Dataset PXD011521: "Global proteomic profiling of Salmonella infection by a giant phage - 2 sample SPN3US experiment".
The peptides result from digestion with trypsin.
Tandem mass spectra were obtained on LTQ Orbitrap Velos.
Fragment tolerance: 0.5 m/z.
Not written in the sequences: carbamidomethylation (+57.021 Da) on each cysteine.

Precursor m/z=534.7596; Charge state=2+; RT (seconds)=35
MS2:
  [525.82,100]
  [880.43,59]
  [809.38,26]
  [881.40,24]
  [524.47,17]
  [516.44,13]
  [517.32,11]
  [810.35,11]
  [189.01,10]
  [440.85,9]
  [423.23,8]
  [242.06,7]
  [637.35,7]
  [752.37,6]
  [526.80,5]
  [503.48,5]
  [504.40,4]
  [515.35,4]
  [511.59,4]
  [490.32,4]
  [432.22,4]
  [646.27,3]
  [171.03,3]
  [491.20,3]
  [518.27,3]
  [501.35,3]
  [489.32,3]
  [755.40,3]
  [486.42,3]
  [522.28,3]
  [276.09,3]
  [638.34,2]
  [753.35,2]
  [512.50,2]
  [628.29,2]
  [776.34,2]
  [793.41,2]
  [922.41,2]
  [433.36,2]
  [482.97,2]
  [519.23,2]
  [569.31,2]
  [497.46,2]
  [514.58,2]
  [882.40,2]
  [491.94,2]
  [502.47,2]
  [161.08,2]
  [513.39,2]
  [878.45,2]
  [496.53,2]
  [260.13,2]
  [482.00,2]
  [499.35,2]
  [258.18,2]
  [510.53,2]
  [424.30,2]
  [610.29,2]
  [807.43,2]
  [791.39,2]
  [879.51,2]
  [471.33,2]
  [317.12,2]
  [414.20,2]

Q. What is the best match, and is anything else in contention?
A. STAGDTLFEK (confidence 99%)

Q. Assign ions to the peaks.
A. precursor-H2O++ (525.82) | y8 (880.43) | y7 (809.38) | y8 isotope (881.40) | y7 isotope (810.35) | b2 (189.01) | y8++ (440.85) | y3 (423.23) | b3-H2O (242.06) | y5 (637.35) | y6 (752.37) | b5 (432.22) | b7 (646.27) | b2-H2O (171.03) | y2 (276.09) | y5 isotope (638.34) | y6 isotope (753.35) | b7-H2O (628.29) | b8 (793.41) | b9 (922.41) | y3 isotope (424.30)